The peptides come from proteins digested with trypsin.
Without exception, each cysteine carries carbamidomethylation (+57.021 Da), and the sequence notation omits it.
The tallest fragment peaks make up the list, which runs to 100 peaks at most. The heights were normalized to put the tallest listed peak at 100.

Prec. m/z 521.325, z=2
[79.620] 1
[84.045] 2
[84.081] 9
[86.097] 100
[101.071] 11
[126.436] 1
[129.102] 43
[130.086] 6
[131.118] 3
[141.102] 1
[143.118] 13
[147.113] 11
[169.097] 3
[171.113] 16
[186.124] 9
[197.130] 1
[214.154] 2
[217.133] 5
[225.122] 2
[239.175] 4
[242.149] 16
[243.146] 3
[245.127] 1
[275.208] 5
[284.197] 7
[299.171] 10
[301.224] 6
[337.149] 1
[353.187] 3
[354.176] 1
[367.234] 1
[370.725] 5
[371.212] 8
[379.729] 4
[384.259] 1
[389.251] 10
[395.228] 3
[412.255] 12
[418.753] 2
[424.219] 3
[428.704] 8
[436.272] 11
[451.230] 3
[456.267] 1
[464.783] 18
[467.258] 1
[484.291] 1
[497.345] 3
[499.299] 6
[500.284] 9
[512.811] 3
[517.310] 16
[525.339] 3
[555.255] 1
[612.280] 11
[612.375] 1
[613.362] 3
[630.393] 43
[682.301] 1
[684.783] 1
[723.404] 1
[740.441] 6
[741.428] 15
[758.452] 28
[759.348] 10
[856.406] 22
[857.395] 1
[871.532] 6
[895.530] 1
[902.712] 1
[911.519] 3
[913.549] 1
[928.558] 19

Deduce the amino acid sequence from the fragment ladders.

The precursor has m/z 521.325 and charge 2+, which gives a neutral mass of 1040.635 Da.

y series | from C-terminus | start H2O + H+ (19.018):
y1 147.113: +128.095 = K
y2 275.208: +128.095 = K
y3 389.251: +114.043 = N
y4 517.310: +128.059 = Q
y5 630.393: +113.083 = L/I
y6 758.452: +128.059 = Q
y7 871.532: +113.080 = L/I
y8 928.558: +57.026 = G
Last y -> MH+ (whole peptide): 113.08 = L/I

b series, N-terminal residue first, counted from a proton (1.007):
b2 171.113: +170.106 = a gap that fits A + V, or G + L/I (order open)
b3 284.197: +113.084 = L/I
b4 412.255: +128.058 = Q
b5 525.339: +113.084 = L/I
b(n) 895.530: +370.191 = a stretch of undetermined residues
Taking water and the last b ion from MH+ leaves 128.10 = K

The peptide matched here is LGLQIQNKK; its mass is calculated as 1040.634 Da. These steps cannot tell L from I.

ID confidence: 99%
Ion assignments: y1 147.11, y2 275.21, y3 389.25, y4 517.31, y5 630.39, y6 758.45, y6++ 379.73, y7 871.53, y7++ 436.27, y8 928.56, y8++ 464.78, b2 171.11, b3 284.20, b4 412.26, b5 525.34, b8 895.53, y1-H2O 129.10, y1-NH3 130.09, y4-H2O 499.30, y4-NH3 500.28, y5-NH3 613.36, y6-NH3 741.43, y6-NH3++ 371.21, y8-NH3++ 456.27, b4-NH3 395.23, a2 143.12, a4 384.26, a5 497.35, p-NH3++ 512.81, int(LQ-CO) 214.15, int(LQ) 242.15, int(NK) 243.15, int(GLQ) 299.17, int(IQNK) 484.29, Q-NH3 immonium 84.05, K-NH3 immonium 84.08, L/I immonium 86.10, Q immonium 101.07
Probably co-isolated: GKPFGMGGYK, charge 2, m/z 521.26; its peaks: b2 186.12, y4 424.22, y5 555.26, y6 612.28, y7 759.35, y8 856.41